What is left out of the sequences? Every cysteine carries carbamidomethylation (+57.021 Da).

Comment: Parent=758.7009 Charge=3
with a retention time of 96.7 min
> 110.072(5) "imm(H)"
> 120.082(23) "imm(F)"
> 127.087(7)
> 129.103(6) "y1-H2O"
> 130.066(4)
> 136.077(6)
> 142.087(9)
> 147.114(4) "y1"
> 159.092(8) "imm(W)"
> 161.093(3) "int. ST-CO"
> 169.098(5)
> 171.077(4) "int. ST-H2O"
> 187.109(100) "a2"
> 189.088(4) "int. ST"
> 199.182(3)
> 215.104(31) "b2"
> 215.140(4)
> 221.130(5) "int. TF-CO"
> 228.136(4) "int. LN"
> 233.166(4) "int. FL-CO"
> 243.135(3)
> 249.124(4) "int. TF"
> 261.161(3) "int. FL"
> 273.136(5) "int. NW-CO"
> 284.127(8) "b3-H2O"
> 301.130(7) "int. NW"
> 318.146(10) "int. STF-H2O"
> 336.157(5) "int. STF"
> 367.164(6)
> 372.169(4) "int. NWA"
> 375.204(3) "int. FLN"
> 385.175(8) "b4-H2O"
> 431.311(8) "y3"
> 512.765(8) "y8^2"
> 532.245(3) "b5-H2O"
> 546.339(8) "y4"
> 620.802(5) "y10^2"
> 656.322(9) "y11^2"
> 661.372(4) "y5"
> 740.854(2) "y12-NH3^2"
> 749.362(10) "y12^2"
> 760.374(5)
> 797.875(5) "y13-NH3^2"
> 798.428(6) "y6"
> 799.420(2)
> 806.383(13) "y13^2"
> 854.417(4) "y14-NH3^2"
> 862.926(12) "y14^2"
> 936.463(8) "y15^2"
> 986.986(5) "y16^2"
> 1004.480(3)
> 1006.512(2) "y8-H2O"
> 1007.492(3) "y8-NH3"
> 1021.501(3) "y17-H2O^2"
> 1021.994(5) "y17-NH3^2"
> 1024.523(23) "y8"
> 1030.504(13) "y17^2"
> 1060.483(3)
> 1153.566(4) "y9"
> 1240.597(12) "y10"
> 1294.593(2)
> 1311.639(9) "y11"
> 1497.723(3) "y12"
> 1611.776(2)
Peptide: DVSTFLNWASEPEHDDRKK
Confidence in the match: high, 99%
PTMs: none
Chemical formula: C99H148N28O34
Calculated mass: 2273.0713 Da
Error: +4.2 ppm
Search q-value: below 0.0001
Taxon: Candida albicans
Observed mass: 2273.081 Da

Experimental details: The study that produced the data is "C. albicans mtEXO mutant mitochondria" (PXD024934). Sample origin: Candida albicans. Sample details: material: isolated mitochondria; extract: FASP trypsin digest. Enzyme: trypsin. Precursors were fragmented using HCD; instrument: LTQ Orbitrap Elite.